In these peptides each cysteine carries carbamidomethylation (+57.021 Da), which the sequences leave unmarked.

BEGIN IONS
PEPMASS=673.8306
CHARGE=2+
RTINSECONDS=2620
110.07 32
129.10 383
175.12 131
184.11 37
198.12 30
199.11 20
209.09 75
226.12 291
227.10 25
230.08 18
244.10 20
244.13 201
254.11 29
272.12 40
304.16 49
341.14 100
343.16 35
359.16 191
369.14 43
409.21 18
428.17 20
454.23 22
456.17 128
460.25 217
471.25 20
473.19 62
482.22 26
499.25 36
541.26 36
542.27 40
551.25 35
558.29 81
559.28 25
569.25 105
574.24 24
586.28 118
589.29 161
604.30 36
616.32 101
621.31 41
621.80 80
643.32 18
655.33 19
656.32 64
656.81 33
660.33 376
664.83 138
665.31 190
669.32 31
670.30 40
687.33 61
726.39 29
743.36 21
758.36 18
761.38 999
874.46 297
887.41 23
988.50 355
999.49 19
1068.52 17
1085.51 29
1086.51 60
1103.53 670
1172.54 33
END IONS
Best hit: DKDNLTAEGVER - 99%
Mods: none; Formula: C54H91N17O23; Calculated monoisotopic mass: 1345.6474 Da; Order not shown by the fragments: G9-V10
Fragment annotation:
175.12 → y1
304.16 → y2
460.25 → y4
589.29 → y5
660.33 → y6
761.38 → y7
874.46 → y8
988.50 → y9
1103.53 → y10
616.32 → y11 2+
244.13 → b2
359.16 → b3
473.19 → b4
586.28 → b5
687.33 → b6
758.36 → b7
887.41 → b8
1172.54 → b11
743.36 → y7-H2O
1085.51 → y10-H2O
1086.51 → y10-NH3
226.12 → b2-H2O
227.10 → b2-NH3
341.14 → b3-H2O
456.17 → b4-NH3
569.25 → b5-NH3
669.32 → b6-H2O
670.30 → b6-NH3
558.29 → a5
664.83 → precursor-H2O 2+
665.31 → precursor-NH3 2+
230.08 → internal-DN
343.16 → internal-DNL
471.25 → internal-KDNL

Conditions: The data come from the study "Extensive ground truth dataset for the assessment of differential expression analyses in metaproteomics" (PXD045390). The peptides come from proteins digested with trypsin. MS/MS on Orbitrap Exploris 480, fragmentation by HCD.